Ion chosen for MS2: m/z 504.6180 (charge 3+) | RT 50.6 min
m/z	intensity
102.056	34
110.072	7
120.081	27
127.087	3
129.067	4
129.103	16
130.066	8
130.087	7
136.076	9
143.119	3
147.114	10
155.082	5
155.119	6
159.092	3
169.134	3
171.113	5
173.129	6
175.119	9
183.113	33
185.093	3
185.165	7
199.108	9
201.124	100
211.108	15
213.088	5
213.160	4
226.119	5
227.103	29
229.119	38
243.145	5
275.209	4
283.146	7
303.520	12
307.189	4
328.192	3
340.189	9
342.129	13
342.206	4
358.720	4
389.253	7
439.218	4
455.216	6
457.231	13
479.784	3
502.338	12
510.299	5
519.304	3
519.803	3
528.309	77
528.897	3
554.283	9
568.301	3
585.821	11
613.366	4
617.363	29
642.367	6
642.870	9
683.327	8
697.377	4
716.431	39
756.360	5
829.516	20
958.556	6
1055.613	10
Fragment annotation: y1 at 147.11; y2 at 275.21; y3 at 389.25; y4 at 502.34; y5 at 617.36; y6 at 716.43; y6^2 at 358.72; y7 at 829.52; y8 at 958.56; y8^2 at 479.78; y9 at 1055.61; y9^2 at 528.31; y10^2 at 585.82; y11^2 at 642.37; b2 at 229.12; b3 at 342.21; b4 at 457.23; b5 at 554.28; b6 at 683.33; y1-H2O at 129.10; y1-NH3 at 130.09; y9-H2O^2 at 519.30; y9-NH3^2 at 519.80; b2-H2O at 211.11; b4-H2O at 439.22; a1 at 102.06; a2 at 201.12; int(DP-CO) at 185.09; int(VL-CO) at 185.17; int(PE-CO) at 199.11; int(DP) at 213.09; int(VL) at 213.16; int(PE) at 227.10; int(NK) at 243.15; int(PEL) at 340.19; int(DPE) at 342.13; int(LDPE) at 455.22; y11^2+i at 642.87
Putative peptide: (+27.99)-TVLDPELVDINKK (strong)
Modifications: formylation on the N-terminus
Molecular formula: C67H114N16O23
Theoretical neutral mass: 1510.8243 Da
Intensity explained: 76%
Backbone bonds with an ion: 11 of 12
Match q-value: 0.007
Source protein: Putative aldouronate transport system substrate-binding protein (DFP98_115177, A0A3D9JN80)
Observed mass: 1510.832 Da
Residues the ladder does not order: T1-V2

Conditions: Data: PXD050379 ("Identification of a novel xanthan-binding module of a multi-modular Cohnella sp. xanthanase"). The sample derives from Cohnella sp. The sample: strain: 56 VKM B-36720; genome: JAZDQE000000000; material: culture supernatant (secretome); extract: in-gel tryptic digest. Proteins were digested with trypsin. Mass spectrometer Q Exactive HF, fragmentation HCD.